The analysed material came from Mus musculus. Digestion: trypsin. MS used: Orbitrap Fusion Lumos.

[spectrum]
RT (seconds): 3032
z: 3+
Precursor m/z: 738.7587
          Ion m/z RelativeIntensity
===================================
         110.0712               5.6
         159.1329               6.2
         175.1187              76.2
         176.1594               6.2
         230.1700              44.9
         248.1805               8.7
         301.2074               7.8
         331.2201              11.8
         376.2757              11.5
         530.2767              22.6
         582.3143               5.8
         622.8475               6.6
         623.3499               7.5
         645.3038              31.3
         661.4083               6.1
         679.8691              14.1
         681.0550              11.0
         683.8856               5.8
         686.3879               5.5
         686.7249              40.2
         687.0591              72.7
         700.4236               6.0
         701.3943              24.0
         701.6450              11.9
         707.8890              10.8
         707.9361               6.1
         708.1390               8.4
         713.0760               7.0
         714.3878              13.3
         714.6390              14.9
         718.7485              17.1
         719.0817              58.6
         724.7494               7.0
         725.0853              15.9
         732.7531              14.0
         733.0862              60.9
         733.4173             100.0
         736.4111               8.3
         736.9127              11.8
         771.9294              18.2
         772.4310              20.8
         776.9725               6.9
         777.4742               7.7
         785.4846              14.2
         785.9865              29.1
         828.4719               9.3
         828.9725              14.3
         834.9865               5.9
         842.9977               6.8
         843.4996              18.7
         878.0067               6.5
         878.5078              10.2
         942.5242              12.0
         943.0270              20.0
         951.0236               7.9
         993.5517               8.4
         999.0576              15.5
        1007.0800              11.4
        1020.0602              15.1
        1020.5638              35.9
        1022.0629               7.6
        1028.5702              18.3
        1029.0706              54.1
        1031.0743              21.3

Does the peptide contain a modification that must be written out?
Yes. Mods: a TMT 6/10/11-plex tag on the N-terminus and a TMT 6/10/11-plex tag on K6.

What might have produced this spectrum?
* (tmt)-ANDDLK(tmt)ENIAIVERR, probability 99%

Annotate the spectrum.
{"parent-NH3^3+ iso1": 733.4173, "y1": 175.1187, "parent-NH3^3+": 733.0862, "intact tag": 230.1700, "b4": 645.3038, "b3": 530.2767, "b10^2+ iso1": 772.4310, "b13^2+ iso1": 943.0270, "b10^2+": 771.9294, "b11^2+ iso1": 828.9725, "y11^2+": 785.4846, "b8^2+": 679.8691, "parent-H2O^3+": 732.7531, "b13^2+": 942.5242, "y2": 331.2201, "b9^2+ iso1": 736.9127, "b12^2+ iso1": 878.5078, "b11^2+": 828.4719, "b9^2+": 736.4111, "b1": 301.2074, "y11-NH3^2+ iso1": 777.4742, "b7^2+ iso1": 623.3499, "y11-NH3^2+": 776.9725, "y12^2+": 842.9977, "b7^2+": 622.8475, "b12^2+": 878.0067}

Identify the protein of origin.
Myosin-6 (Myh6, Q02566), residues 1665 to 1679 (shared; other genes: 2).

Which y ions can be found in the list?
y1, y2, y11 and y12.